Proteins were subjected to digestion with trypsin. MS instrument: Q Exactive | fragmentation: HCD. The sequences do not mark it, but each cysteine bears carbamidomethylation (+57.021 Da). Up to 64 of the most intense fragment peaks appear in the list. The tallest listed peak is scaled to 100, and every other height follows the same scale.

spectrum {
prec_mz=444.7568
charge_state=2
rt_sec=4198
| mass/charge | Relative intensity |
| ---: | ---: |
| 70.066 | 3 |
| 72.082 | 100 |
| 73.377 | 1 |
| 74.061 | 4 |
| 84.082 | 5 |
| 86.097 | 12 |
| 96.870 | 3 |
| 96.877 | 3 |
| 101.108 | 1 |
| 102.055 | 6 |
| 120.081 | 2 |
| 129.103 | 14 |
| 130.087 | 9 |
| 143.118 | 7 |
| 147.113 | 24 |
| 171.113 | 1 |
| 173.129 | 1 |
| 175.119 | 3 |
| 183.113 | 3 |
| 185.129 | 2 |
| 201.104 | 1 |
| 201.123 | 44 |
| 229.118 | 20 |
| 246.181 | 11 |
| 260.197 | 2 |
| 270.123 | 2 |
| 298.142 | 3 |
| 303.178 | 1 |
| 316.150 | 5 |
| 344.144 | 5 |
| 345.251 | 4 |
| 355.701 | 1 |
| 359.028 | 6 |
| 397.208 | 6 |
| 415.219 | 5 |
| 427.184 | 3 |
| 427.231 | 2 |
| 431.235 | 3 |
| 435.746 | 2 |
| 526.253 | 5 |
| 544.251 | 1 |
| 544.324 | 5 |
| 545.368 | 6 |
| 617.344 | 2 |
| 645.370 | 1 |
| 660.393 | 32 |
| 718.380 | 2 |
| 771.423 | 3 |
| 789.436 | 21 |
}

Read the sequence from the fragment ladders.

Precursor at m/z 444.7568 and 2+, hence neutral mass 887.499 Da.

Here is the y series, read from the C-terminus and starting from water plus a proton (19.018):
y1 147.113: +128.095 = K
y2 246.181: +99.068 = V
y3 345.251: +99.070 = V
y5 545.368: +200.117 = a gap, perhaps L/I + S, or T + V
y6 660.393: +115.025 = D
y7 789.436: +129.043 = E
Mass difference, last y ion to MH+: 99.07 = V

b series, N-terminal end first, starting from the mass of a proton (1.007):
b2 229.118: +228.111 = a gap, perhaps D + L/I, or E + V, or M + P
b3 344.144: +115.026 = D

Partial sequence: VED{200.117}VVK.

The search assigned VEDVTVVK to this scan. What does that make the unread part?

200.117: VT, 200.116 by calculation
Peptide mass: 887.496 Da (calculated).

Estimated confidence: 0.99
Explained peaks: 72.08 -> imm. V | 74.06 -> imm. T | 84.08 -> imm. K-NH3 | 101.11 -> imm. K | 102.06 -> imm. E | 129.10 -> y1-H2O | 130.09 -> y1-NH3 | 147.11 -> y1 | 201.12 -> a2 | 229.12 -> b2 | 246.18 -> y2 | 316.15 -> a3 | 344.14 -> b3 | 345.25 -> y3 | 415.22 -> DVTV internal | 435.75 -> precursor-H2O++ | 526.25 -> b5-H2O | 545.37 -> y5 | 660.39 -> y6 | 771.42 -> y7-H2O | 789.44 -> y7